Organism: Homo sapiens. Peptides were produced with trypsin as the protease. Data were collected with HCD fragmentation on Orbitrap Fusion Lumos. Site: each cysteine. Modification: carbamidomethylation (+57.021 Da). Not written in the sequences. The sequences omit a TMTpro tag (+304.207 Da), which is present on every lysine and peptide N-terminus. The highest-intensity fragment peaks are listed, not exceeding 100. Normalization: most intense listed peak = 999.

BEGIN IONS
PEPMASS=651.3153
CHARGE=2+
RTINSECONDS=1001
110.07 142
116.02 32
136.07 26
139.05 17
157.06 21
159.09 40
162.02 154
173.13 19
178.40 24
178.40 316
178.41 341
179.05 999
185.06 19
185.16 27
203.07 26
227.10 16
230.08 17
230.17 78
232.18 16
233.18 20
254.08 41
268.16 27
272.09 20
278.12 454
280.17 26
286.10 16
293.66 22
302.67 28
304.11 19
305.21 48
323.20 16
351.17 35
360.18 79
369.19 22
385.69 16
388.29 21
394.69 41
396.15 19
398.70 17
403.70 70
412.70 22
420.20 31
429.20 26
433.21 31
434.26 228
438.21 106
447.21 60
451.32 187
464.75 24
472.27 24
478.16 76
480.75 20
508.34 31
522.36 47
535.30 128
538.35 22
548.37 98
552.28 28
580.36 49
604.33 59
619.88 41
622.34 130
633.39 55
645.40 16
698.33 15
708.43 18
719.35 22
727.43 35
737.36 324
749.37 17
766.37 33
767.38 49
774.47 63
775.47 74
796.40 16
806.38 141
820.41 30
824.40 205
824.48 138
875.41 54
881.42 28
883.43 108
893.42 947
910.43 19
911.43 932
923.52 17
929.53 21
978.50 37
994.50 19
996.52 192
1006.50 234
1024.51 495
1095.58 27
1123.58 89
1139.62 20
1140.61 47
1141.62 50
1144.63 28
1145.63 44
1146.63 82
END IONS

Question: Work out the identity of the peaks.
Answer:
179.05 y1+
278.12 y2+
434.26 b1+
535.30 b2+
622.34 b3+
737.36 b4+
824.40 b5+
911.43 b6+
1024.51 b7+
1123.58 b8+
604.33 b3-H2O+
719.35 b4-H2O+
806.38 b5-H2O+
893.42 b6-H2O+
1006.50 b7-H2O+
796.40 a5+
883.43 a6+
996.52 a7+
1095.58 a8+
185.06 int SD-H2O
203.07 int SD
286.10 int TSD-H2O
304.11 int TSD
305.21 cleaved tag

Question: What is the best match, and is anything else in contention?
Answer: ETSDSSLVC
Estimated confidence: almost certain, 99%
Alternative assignments: -

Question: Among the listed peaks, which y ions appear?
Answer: y1 and y2.

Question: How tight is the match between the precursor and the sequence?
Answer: Calculation gives m/z 651.3143, hence an error of +1.5 ppm.